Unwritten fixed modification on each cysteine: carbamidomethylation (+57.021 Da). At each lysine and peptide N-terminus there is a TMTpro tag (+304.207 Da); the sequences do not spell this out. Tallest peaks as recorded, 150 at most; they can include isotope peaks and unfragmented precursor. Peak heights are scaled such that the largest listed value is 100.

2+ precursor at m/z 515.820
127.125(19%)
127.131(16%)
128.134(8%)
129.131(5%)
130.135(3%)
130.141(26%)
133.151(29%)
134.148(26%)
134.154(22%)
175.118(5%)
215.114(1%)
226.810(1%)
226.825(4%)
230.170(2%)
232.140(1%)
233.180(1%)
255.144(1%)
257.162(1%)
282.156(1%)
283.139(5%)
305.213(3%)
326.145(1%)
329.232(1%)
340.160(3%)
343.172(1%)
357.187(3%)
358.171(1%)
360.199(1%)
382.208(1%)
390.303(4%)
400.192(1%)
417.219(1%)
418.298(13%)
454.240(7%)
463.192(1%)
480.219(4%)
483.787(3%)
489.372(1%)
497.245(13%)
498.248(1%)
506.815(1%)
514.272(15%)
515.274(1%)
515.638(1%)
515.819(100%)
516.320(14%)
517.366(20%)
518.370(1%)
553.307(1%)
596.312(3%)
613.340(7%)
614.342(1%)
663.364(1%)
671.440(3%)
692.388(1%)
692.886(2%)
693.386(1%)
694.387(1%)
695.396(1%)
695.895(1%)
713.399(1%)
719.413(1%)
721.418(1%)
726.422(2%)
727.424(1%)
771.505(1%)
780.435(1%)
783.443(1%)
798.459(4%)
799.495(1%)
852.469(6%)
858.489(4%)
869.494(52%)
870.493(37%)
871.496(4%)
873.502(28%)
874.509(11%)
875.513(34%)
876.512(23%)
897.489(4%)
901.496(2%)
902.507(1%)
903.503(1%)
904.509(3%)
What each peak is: 175.118 y(1) +R; 232.140 y(2) +G; 360.199 y(3) +Q; 417.219 y(4) +G; 613.340 y(6) +VP; 418.298 b(1) +I; 671.440 b(4) +VPG; 799.495 b(5) +Q; 215.114 y(2)-NH3; 343.172 y(3)-NH3; 400.192 y(4)-NH3; 497.245 y(5)-NH3; 596.312 y(6)-NH3; 390.303 a(1); 489.372 a(2); 771.505 a(5); 506.815 precursor-H2O^2; 515.819 precursor^2; 283.139 internal PGQ; 340.160 internal PGQG; 382.208 internal VPGQ; 305.213 whole tag; 127.125 reporter; 127.131 reporter; 128.134 reporter; 129.131 reporter; 130.135 reporter; 130.141 reporter; 133.151 reporter; 134.148 reporter; 134.154 reporter; 498.248 y(5)-NH3 M+1; 516.320 precursor^2 M+1; 614.342 y(6) M+1
Top hit: IVPGQGR 0.98
Modified residues: only the fixed ones
Chemical formula: C39[13C]7H80N12[15N]2O12
Theoretical neutral mass: 1029.6256 Da
Measured neutral mass: 1029.625 Da

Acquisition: Proteins were digested with trypsin. The measurements were made on Orbitrap Fusion Lumos.